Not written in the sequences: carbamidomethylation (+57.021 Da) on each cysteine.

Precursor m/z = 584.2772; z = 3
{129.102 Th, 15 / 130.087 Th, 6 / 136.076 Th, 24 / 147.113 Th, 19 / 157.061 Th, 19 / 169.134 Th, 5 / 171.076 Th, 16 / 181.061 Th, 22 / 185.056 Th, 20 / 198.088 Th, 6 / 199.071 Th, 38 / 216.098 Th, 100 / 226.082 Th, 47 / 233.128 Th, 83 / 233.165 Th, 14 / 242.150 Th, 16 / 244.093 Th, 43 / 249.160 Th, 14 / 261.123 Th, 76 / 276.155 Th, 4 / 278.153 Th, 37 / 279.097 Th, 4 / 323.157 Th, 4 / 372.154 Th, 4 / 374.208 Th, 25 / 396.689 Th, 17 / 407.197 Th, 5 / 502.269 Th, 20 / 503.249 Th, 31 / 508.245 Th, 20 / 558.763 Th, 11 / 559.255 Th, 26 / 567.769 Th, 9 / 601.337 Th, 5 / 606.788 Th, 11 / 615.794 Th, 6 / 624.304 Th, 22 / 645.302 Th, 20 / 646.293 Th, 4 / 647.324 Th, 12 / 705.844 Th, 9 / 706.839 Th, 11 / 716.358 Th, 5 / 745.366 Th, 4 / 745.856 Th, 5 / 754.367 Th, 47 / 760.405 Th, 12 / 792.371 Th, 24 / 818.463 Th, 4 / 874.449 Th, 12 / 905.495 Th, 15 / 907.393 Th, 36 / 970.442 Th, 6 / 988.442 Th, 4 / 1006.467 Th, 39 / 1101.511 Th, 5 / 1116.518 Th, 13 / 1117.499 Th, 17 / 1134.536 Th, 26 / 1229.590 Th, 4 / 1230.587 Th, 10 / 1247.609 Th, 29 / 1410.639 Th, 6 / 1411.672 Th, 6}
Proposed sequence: NEPYLQVDFHTEMK
Chance of being right: 99%
Close rivals: none
PTMs: none | Monoisotopic mass: 1749.8032 Da | Matched intensity: 71% | Bonds covered: 12 of 13 | Protein's organism: Homo sapiens | Precursor neutral mass: 1749.810 Da | Residues whose order the peaks leave open: N1-E2
Fragment ions:
ion	m/z
y1 +K	147.11
y2 +M	278.15
y3 +E	407.20
y4 +T	508.25
y5 +H	645.30
y5 2+	323.16
y6 +F	792.37
y6 2+	396.69
y7 +D	907.39
y8 +V	1006.47
y9 +Q	1134.54
y9 2+	567.77
y10 +L	1247.61
y10 2+	624.30
y11 2+ +Y	705.84
y12 2+ +P	754.37
y12 3+	503.25
b2 +NE	244.09
y1-H2O	129.10
y1-NH3	130.09
y2-NH3	261.12
y9-H2O	1116.52
y9-NH3	1117.50
y9-H2O 2+	558.76
y9-NH3 2+	559.26
y10-H2O	1229.59
y10-NH3	1230.59
y10-NH3 2+	615.79
y12-NH3 2+	745.86
b2-H2O	226.08
a2	216.10
LQ internal	242.15
PYL internal	374.21
PYLQ internal	502.27
PYLQV internal	601.34
PYLQVD internal	716.36
imm. Y	136.08

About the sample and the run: Material from Homo sapiens was analysed. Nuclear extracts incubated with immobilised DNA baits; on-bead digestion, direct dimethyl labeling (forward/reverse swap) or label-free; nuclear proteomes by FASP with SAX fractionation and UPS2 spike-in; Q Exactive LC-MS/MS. Recorded for this sample: material: peripheral blood mononuclear cell nuclear extract; treatment: none (nuclear proteome); extract: nuclear extract, FASP digest; method: label-free, SAX fractionation; fraction: SAX pH 5. How were the ions fragmented? By HCD.